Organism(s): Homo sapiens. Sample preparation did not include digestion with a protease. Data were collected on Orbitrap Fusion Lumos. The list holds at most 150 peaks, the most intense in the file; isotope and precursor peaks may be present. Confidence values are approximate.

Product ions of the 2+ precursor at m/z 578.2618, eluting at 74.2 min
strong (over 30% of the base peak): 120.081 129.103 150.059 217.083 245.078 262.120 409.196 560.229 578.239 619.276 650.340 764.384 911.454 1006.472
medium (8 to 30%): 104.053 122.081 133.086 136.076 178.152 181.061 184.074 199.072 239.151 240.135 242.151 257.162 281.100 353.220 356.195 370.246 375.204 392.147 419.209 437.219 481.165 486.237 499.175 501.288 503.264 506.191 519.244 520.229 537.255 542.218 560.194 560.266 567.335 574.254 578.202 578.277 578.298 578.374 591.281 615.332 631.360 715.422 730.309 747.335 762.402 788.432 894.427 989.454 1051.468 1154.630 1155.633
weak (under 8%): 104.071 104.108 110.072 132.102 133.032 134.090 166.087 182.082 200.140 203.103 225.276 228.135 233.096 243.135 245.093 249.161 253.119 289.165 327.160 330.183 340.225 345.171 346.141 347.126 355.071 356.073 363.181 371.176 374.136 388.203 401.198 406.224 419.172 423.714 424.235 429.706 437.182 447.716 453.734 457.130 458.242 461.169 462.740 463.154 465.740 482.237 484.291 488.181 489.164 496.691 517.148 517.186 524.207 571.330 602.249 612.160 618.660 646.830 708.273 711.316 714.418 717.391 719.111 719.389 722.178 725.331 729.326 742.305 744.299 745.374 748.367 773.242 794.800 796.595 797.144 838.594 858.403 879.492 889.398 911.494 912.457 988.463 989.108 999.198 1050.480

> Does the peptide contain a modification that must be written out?
Modifications to report: none.

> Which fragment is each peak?
- 150.059: y1
- 281.100: y2
- 409.196: y3
- 537.255: y4
- 650.340: y5
- 764.384: y6
- 911.454: y7
- 245.078: b2
- 392.147: b3
- 506.191: b4
- 619.276: b5
- 747.335: b6
- 1006.472: b8
- 519.244: y4-H2O
- 520.229: y4-NH3
- 894.427: y7-NH3
- 447.716: y7-NH3++
- 374.136: b3-H2O
- 488.181: b4-H2O
- 489.164: b4-NH3
- 602.249: b5-NH3
- 729.326: b6-H2O
- 730.309: b6-NH3
- 858.403: b7-NH3
- 429.706: b7-NH3++
- 988.463: b8-H2O
- 989.454: b8-NH3
- 217.083: a2
- 591.281: a5
- 200.140: NL-CO internal
- 228.135: NL internal
- 242.151: LQ internal
- 257.162: QK internal
- 262.120: FN internal
- 356.195: NLQ internal
- 370.246: LQK internal
- 375.204: FNL internal
- 388.203: QKM internal
- 484.291: NLQK internal
- 501.288: LQKM internal
- 503.264: FNLQ internal
- 104.053: M immonium
- 120.081: F immonium
- 912.457: y7 M+1

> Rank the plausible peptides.
DEFNLQKMM 0.99

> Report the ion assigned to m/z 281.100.
The signal at m/z 281.100 is annotated y2: the last 2 residues (MM), charge 1+.

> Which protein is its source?
ER membrane protein complex subunit 1 (EMC1, Q8N766), residues 528 to 536.